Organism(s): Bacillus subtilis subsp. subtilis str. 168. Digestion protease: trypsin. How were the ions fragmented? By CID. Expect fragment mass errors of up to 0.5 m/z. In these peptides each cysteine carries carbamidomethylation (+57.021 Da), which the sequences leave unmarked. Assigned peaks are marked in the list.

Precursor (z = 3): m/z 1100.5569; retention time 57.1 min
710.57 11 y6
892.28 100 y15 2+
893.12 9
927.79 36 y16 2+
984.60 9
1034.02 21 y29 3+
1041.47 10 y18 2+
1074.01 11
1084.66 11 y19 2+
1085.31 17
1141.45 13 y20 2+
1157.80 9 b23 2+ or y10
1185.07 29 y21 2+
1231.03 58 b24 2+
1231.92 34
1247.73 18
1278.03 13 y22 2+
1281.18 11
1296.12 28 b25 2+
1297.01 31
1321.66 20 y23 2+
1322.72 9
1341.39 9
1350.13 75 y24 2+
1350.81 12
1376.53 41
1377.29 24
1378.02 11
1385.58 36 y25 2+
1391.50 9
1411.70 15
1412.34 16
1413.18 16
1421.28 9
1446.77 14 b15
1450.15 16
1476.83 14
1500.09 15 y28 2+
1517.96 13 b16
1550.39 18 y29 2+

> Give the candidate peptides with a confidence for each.
SITTGAAGSWSLSNLAPRMLQGNFEPGFYVK
Confidence in the match: very high, 99%

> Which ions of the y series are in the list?
y6, y15, y16, y18, y19, y20, y21, y22, y23, y24, y25, y28 and y29.

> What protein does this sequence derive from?
Uncharacterized oxidoreductase YkwC (ykwC, O34948), residues 206 to 236.

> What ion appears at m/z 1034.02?
What appears at m/z 1034.02 is y29 3+, namely the last 29 residues (TTGAAGSWSLSNLAPRMLQGNFEPGFYVK), charge 3+.